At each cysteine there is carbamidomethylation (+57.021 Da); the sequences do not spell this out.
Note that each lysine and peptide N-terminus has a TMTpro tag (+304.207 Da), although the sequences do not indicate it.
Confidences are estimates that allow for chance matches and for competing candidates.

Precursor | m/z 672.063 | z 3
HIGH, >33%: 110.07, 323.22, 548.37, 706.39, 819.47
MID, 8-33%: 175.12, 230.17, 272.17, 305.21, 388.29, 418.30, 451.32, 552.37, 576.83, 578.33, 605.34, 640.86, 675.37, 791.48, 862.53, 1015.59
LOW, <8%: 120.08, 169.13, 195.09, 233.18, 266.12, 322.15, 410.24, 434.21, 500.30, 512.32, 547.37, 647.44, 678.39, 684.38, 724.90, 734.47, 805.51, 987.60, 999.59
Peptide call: LCQIPVHGASVPK (0.99)
Calculated monoisotopic mass: 2013.1690 Da
Cleavages seen: 11 of 12
Source protein: Latent-transforming growth factor beta-binding protein 1 (LTBP1, Q14766)
Position in protein: 429-441
Neutral mass: 2013.167 Da
Peak identities:
548.37: y2
110.07: imm. H
819.47: b4
706.39: b3
451.32: y1
1015.59: b6
418.30: b1
675.37: b10-H2O 2+
305.21: intact tag
605.34: b8 2+
862.53: y6
578.33: b2
791.48: a4
640.86: b9 2+
576.83: b7 2+
734.47: y4
195.09: internal-HG
500.30: y7 2+
999.59: y7
647.44: y3
684.38: b10 2+
266.12: internal-HGA
678.39: a3
987.60: a6
724.90: b11-H2O 2+
805.51: y5

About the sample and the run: Taxonomy: Homo sapiens. For digestion, trypsin was used. Instrument = Orbitrap Exploris 480; fragmentation = HCD.